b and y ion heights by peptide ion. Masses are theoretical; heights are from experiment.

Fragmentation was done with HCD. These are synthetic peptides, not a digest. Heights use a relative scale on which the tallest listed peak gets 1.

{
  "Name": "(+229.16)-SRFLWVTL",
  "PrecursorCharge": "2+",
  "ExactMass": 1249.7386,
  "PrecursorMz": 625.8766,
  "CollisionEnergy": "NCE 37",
  "mass_to_charge": [1018.604,919.535,733.456,620.372,560.329,509.805,473.303,460.271,367.232,317.202,233.150,132.102],
  "ab": [0.11,0.39,0.18,0.03,0.36,0.62,0.07,1.00,0.27,0.04,0.59,0.22],
  "ann": ["b(6)+","b(5)+","b(4)+","b(3)+","b(7)++","b(6)++","b(2)+","b(5)++","b(4)++","b(1)+","y(2)+","y(1)+"]
}

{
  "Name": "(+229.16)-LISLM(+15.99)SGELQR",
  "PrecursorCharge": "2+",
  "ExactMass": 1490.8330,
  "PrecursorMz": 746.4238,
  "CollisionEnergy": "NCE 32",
  "mass_to_charge": [1317.729,1189.670,1149.593,1076.586,1036.509,949.477,947.543,890.522,836.393,689.358,656.454,602.326,543.370,456.338,416.262,343.254,303.178,175.119],
  "ab": [0.12,0.13,0.38,0.28,0.33,0.06,0.07,0.05,0.09,0.17,0.26,0.16,0.28,0.65,0.38,1.00,0.05,0.52],
  "ann": ["b(10)+","b(9)+","y(10)+","b(8)+","y(9)+","y(8)+","b(7)+","b(6)+","y(7)+","y(6)+","b(4)+","y(5)+","b(3)+","b(2)+","y(3)+","b(1)+","y(2)+","y(1)+"]
}

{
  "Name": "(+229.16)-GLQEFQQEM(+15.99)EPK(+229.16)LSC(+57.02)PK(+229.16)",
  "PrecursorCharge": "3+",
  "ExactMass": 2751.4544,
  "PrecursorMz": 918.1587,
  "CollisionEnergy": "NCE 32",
  "mass_to_charge": [1465.683,1416.828,1287.786,1189.605,1060.562,1017.043,960.500,932.504,833.475,804.445,782.436,720.391,708.918,657.377,644.397,633.359,528.334,473.328,400.276,376.276,287.192],
  "ab": [0.04,0.03,0.31,0.39,0.33,0.07,0.03,0.52,0.28,0.44,0.03,0.47,0.07,0.82,0.87,0.26,0.43,1.00,0.36,0.21,0.31],
  "ann": ["b(10)+","y(8)+","y(7)+","b(8)+","b(7)+","b(13)++","b(12)++","b(6)+","y(5)+","b(5)+","y(9)++","y(4)+","y(8)++","b(4)+","y(7)++","y(3)+","b(3)+","y(2)+","b(2)+","y(1)+","b(1)+"]
}

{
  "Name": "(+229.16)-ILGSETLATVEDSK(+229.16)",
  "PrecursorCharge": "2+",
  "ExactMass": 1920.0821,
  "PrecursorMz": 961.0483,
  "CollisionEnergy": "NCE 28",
  "mass_to_charge": [1578.842,1465.758,1458.789,1408.737,1343.762,1321.705,1214.719,1192.662,1115.651,1091.615,1014.603,978.531,943.566,907.493,830.482,806.446,729.434,707.377,600.392,578.335,513.360,463.308,456.338,376.276,343.254],
  "ab": [0.25,0.26,0.44,0.06,0.06,0.07,0.07,0.21,0.13,0.08,0.21,0.25,0.25,0.18,0.20,0.11,0.21,0.20,0.15,0.18,0.16,1.00,0.39,0.13,0.52],
  "ann": ["y(13)+","y(12)+","b(12)+","y(11)+","b(11)+","y(10)+","b(10)+","y(9)+","b(9)+","y(8)+","b(8)+","y(7)+","b(7)+","y(6)+","b(6)+","y(5)+","b(5)+","y(4)+","b(4)+","y(3)+","b(3)+","y(2)+","b(2)+","y(1)+","b(1)+"]
}

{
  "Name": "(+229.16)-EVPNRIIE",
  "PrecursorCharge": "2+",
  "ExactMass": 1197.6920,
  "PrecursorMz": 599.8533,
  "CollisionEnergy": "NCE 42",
  "mass_to_charge": [840.494,825.478,741.425,669.377,644.373,555.334,530.330,526.327,469.785,458.281,413.243,359.213,261.145,148.060],
  "ab": [0.24,0.01,0.23,0.12,0.02,0.02,0.05,0.07,0.12,1.00,0.56,0.61,0.07,0.06],
  "ann": ["y(7)+","b(5)+","y(6)+","b(4)+","y(5)+","b(3)+","y(4)+","b(7)++","b(6)++","b(2)+","b(5)++","b(1)+","y(2)+","y(1)+"]
}

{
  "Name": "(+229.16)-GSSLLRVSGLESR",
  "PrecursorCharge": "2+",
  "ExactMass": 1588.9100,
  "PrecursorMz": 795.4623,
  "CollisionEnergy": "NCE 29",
  "mass_to_charge": [1328.774,1199.731,843.525,747.400,708.406,687.424,664.890,648.331,608.854,600.369,574.340,561.299,543.827,515.316,461.256,422.266,374.224,287.192,262.151,175.119],
  "ab": [0.49,0.06,0.06,0.13,0.19,0.16,0.13,0.10,0.05,0.03,0.22,0.06,0.06,0.05,0.11,0.05,0.05,0.08,1.00,0.57],
  "ann": ["b(11)+","b(10)+","b(6)+","y(7)+","b(12)++","b(5)+","b(11)++","y(6)+","y(11)++","b(10)++","b(4)+","y(5)+","b(9)++","b(8)++","b(3)+","b(6)++","b(2)+","b(1)+","y(2)+","y(1)+"]
}

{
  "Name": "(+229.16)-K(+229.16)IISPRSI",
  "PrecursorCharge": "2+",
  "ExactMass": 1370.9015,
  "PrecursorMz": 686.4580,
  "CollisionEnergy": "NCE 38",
  "mass_to_charge": [900.628,813.596,785.488,700.512,672.404,620.911,587.428,577.395,559.320,499.344,472.288,450.818,375.235,219.134],
  "ab": [0.33,0.34,0.42,0.46,0.31,0.23,1.00,0.80,0.34,0.88,0.41,0.55,0.06,0.05],
  "ann": ["b(4)+","b(3)+","y(7)+","b(2)+","y(6)+","b(7)++","b(1)+","b(6)++","y(5)+","b(5)++","y(4)+","b(4)++","y(3)+","y(2)+"]
}

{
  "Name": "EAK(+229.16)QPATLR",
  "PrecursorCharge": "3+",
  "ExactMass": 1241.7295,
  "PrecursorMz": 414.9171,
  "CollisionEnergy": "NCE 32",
  "mass_to_charge": [686.403,685.399,558.345,557.341,521.832,460.288,392.232,389.251,288.203,279.676,279.174,175.119],
  "ab": [0.06,0.05,0.44,1.00,0.12,0.20,0.07,0.16,0.07,0.03,0.10,0.37],
  "ann": ["b(4)+","y(6)+","b(3)+","y(5)+","y(7)++","y(4)+","b(5)++","y(3)+","y(2)+","b(3)++","y(5)++","y(1)+"]
}

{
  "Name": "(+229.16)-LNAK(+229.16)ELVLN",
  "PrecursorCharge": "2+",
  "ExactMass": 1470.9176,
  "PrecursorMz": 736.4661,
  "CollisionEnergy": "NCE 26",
  "mass_to_charge": [1226.787,1129.678,1127.719,1015.635,944.598,885.592,670.439,613.897,564.363,528.334,508.321,507.821,458.297,457.297,443.300,343.254,246.145],
  "ab": [0.03,0.06,0.03,0.03,0.02,0.02,1.00,0.85,0.28,0.01,0.06,0.13,0.01,0.02,0.02,0.07,0.03],
  "ann": ["b(7)+","y(8)+","b(6)+","y(7)+","y(6)+","b(4)+","b(8)++","b(7)++","b(6)++","b(3)+","y(7)++","b(5)++","y(4)+","b(2)+","b(4)++","b(1)+","y(2)+"]
}

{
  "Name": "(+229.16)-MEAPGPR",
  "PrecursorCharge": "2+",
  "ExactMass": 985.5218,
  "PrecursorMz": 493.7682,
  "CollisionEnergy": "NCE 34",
  "mass_to_charge": [812.417,715.365,658.343,626.326,561.290,497.283,490.253,426.246,361.211,272.172,175.119],
  "ab": [0.10,0.81,0.08,0.22,1.00,0.67,0.72,0.24,0.23,0.06,0.21],
  "ann": ["b(6)+","b(5)+","b(4)+","y(6)+","b(3)+","y(5)+","b(2)+","y(4)+","b(1)+","y(2)+","y(1)+"]
}

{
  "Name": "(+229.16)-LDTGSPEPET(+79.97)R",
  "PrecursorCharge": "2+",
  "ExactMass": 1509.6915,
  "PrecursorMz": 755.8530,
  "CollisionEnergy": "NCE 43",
  "mass_to_charge": [929.478,800.435,703.382,616.350,582.228,559.329,458.281,343.254,175.119],
  "ab": [0.34,0.04,0.59,0.32,0.04,0.19,1.00,0.34,0.80],
  "ann": ["b(7)+","b(6)+","b(5)+","b(4)+","y(4)+","b(3)+","b(2)+","b(1)+","y(1)+"]
}

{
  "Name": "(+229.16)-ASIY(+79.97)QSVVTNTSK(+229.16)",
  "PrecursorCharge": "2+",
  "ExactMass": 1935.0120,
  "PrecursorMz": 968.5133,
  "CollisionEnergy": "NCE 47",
  "mass_to_charge": [959.444,878.514,872.412,779.446,744.353,678.398,564.355,501.323,463.308,388.239,376.276,301.207],
  "ab": [0.04,0.05,0.08,0.09,0.13,0.09,0.11,0.39,0.22,1.00,0.29,0.72],
  "ann": ["b(6)+","y(6)+","b(5)+","y(5)+","b(4)+","y(4)+","y(3)+","b(3)+","y(2)+","b(2)+","y(1)+","b(1)+"]
}

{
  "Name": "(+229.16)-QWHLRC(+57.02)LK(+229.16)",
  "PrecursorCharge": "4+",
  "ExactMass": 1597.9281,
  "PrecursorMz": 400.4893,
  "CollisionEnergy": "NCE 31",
  "mass_to_charge": [681.367,649.390,621.361,555.795,544.308,528.321,489.360,475.780,459.791,403.249,397.729,376.276,370.866,358.229,352.550,341.187,317.522],
  "ab": [0.03,0.07,0.10,0.02,0.12,0.53,0.06,0.05,1.00,0.15,0.02,0.31,0.03,0.31,0.14,0.08,0.03],
  "ann": ["b(3)+","y(3)+","y(7)++","b(6)++","b(2)+","y(6)++","y(2)+","b(5)++","y(5)++","y(4)++","b(4)++","y(1)+","b(6)+++","b(1)+","y(6)+++","b(3)++","b(5)+++"]
}